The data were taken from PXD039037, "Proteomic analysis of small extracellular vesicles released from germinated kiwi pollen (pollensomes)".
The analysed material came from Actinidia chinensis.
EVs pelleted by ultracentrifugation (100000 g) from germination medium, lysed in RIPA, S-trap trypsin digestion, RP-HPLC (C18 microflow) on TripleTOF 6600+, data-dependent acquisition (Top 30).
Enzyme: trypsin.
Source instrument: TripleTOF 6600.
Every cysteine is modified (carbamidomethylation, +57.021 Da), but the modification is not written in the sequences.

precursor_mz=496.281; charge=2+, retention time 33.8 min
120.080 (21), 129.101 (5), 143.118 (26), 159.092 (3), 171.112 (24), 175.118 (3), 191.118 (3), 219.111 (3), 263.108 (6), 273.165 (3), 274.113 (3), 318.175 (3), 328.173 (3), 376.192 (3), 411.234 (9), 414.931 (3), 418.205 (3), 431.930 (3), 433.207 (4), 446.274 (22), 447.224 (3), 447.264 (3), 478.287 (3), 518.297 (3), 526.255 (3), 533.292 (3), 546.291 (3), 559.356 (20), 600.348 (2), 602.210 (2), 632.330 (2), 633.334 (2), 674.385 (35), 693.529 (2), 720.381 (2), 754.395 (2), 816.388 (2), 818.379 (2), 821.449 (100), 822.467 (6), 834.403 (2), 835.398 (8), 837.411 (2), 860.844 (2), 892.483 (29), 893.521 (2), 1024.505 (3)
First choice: VAFDLSLAR
Probability correct: 0.99
Next best: nothing close
PTMs: none
Theoretical neutral mass: 990.5498 Da
Explained intensity: 79%
Backbone bonds with an ion: 7 of 8
Protein match: Histidine--tRNA ligase, cytoplasmic (CEY00_Acc12905, A0A2R6R0Q9)
Position in protein: 721-729
Fragment assignments: y7 = 821.449 | y6 = 674.385 | y8 = 892.483 | a2 = 143.118 | b2 = 171.112 | y4 = 446.274 | F immonium = 120.080 | y5 = 559.356 | y7^2 = 411.234 | b4 = 433.207 | AFDL internal = 447.224 | a5 = 518.297 | y1 = 175.118 | AF-CO internal = 191.118 | AF internal = 219.111 | b3 = 318.175 | b5 = 546.291 | b6 = 633.334